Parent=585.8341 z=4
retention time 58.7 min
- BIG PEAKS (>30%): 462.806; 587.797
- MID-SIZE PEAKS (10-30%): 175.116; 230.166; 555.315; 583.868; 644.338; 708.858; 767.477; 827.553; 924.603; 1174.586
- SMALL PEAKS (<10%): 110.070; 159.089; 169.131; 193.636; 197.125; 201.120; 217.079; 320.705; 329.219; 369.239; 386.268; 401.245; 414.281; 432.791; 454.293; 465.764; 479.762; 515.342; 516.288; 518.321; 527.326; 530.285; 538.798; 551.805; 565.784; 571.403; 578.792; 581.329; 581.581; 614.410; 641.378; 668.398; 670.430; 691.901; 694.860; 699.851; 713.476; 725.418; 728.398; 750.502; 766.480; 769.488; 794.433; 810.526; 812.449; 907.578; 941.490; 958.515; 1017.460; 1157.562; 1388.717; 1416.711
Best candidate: (tmt)-RWIGSETDLEPPVVK(tmt)R
ID confidence: 99%
Theoretical neutral mass: 2339.3367 Da; Bond coverage: 8 of 15; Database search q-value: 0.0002; Neutral mass: 2339.307 Da; Order taken from the database: W2-E6, P12-K15
Ions assigned:
y1	175.116
y5	827.553
y5++	414.281
y6	924.603
y6++	462.806
y7++	527.326
y8++	583.868
y9++	641.378
y10++	691.901
b1	386.268
b1++	193.636
b6	958.515
b6++	479.762
b7++	530.285
b8	1174.586
b8++	587.797
b9++	644.338
b10	1416.711
b10++	708.858
y2-NH3	515.342
y3-NH3	614.410
y4-NH3	713.476
y5-NH3	810.526
y6-NH3	907.578
y6-NH3++	454.293
y7-H2O++	518.321
b2-NH3	555.315
b3-NH3	668.398
b4-NH3	725.418
b5-NH3	812.449
b6-NH3	941.490
b8-NH3	1157.562
b8-H2O++	578.792
b10-H2O++	699.851
a10	1388.717
parent-H2O++++	581.329
parent-NH3++++	581.581
int PV-CO	169.131
int PV	197.125
int SE	217.079
Imm-W	159.089
intact tag	230.166

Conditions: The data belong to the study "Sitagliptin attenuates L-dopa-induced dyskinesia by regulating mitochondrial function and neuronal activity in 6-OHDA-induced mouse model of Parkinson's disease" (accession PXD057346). Sample organism: Mus musculus. Sample conditions: run type: fraction series; material: striatum; mixed conditions: vehicle + L-dopa and sitagliptin + L-dopa; fraction: fraction 09. The protein sample was treated with trypsin for digestion. Peptides were fragmented with HCD and the spectra were recorded on Orbitrap Exploris 240.